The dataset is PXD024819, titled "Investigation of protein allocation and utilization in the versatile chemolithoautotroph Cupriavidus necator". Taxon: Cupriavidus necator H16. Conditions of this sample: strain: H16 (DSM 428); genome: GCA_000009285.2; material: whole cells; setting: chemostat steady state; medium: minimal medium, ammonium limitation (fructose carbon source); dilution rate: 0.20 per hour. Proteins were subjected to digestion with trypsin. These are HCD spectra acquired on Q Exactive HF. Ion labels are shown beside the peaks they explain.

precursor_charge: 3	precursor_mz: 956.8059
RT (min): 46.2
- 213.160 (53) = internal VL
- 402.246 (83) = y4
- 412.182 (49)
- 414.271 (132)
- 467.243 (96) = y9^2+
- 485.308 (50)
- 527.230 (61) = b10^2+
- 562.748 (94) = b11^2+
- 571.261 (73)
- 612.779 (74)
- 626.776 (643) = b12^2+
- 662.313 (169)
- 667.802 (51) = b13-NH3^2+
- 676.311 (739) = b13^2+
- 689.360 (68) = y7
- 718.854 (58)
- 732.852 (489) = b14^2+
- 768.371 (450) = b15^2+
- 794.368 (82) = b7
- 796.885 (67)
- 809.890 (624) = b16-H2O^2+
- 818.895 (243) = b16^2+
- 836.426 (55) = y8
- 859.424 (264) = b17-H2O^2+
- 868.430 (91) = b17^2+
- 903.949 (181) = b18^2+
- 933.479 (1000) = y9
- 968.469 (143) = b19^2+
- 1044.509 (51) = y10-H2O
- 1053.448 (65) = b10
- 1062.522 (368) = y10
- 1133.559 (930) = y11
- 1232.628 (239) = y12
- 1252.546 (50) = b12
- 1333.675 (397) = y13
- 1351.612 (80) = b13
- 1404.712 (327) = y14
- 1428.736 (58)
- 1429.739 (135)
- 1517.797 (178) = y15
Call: WRDGAAHSGDAQVLATVAEPFSAEGGLR - 99%
Molecular formula: C124H190N38O41
Monoisotopic mass: 2867.3951 Da
Share of listed intensity explained: 90%
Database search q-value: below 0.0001
Source protein: Phosphogluconate dehydratase (edd1, Q0KCF2)
Observed mass: 2867.396 Da